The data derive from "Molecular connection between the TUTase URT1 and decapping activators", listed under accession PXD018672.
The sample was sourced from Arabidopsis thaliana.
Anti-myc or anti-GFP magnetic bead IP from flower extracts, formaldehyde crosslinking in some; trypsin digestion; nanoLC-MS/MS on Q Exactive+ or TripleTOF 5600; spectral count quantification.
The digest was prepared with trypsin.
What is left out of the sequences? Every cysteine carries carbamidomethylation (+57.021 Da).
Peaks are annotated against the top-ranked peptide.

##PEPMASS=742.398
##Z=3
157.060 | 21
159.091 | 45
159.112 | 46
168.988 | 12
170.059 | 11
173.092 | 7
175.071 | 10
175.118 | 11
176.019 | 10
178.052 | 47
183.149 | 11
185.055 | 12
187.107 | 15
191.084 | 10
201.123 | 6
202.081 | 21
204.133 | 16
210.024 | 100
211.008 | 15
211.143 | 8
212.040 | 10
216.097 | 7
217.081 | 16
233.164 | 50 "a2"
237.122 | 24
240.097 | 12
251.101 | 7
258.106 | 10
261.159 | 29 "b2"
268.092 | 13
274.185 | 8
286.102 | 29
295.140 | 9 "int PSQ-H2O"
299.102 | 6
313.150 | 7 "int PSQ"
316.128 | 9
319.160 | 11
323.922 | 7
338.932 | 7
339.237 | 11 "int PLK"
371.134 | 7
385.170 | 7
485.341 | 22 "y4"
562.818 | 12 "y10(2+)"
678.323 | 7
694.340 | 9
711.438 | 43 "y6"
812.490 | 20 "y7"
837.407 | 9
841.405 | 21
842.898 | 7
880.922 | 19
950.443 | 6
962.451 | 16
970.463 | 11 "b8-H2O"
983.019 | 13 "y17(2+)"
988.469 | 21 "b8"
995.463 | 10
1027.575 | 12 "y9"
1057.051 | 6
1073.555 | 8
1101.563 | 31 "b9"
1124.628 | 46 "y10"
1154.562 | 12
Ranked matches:
- IFFSDKSYLPSQTPEPLKK [probable]
PTMs: none
Chemical formula: C105H161N23O30
Theoretical neutral mass: 2224.1780 Da
Bond coverage: 7 of 18
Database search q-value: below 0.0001
Observed mass: 2224.172 Da